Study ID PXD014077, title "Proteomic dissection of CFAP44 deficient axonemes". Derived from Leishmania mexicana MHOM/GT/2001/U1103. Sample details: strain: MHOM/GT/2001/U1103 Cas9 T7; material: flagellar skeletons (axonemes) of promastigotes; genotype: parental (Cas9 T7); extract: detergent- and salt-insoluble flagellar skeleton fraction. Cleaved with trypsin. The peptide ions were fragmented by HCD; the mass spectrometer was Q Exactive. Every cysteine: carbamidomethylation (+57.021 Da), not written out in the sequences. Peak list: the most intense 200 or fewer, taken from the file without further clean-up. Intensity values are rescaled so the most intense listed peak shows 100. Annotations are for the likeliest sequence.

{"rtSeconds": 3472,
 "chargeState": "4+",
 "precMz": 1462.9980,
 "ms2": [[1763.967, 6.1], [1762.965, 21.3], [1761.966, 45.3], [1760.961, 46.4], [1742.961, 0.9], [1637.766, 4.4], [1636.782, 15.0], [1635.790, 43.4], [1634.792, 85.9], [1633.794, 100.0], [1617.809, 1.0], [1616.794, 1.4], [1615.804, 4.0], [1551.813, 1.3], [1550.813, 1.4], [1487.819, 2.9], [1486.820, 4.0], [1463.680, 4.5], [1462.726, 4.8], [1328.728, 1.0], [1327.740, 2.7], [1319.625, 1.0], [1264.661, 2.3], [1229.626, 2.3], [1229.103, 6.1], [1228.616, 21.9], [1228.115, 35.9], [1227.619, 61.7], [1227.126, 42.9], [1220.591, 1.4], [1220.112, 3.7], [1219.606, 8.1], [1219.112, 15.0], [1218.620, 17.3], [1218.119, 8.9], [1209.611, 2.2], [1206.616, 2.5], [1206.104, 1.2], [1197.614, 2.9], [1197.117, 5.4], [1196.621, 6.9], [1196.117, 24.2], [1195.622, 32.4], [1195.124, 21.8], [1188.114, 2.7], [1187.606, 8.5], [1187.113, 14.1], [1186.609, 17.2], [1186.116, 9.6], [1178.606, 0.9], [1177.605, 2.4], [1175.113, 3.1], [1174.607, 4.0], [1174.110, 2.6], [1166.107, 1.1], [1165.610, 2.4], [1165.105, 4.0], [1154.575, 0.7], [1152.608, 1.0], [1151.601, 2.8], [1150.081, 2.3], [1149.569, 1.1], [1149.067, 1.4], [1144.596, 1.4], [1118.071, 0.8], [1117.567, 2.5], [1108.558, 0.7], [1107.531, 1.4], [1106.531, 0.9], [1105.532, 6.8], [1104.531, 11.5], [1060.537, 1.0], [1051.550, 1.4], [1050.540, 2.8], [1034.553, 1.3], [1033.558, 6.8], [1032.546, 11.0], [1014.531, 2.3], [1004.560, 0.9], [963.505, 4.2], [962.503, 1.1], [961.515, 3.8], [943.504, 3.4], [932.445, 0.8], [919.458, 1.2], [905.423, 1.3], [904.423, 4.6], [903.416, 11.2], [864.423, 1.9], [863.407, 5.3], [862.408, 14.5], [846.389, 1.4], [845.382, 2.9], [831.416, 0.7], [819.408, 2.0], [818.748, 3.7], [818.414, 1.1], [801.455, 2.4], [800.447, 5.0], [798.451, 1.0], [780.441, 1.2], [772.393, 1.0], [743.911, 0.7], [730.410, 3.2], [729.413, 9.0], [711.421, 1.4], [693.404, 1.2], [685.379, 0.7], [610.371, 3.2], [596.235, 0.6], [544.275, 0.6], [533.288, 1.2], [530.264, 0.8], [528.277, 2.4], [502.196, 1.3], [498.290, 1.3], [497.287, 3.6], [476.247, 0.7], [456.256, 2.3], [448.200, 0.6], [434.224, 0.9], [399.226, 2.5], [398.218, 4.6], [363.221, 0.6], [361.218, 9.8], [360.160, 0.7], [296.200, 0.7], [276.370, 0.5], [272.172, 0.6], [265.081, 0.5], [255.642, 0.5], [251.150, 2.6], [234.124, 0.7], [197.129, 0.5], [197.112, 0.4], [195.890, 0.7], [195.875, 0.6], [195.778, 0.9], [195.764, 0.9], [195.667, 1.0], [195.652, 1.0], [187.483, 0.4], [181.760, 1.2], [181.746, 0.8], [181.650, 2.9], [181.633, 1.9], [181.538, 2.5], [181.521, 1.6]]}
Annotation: none
Interpretation: unidentified
Neutral mass: 5847.963 Da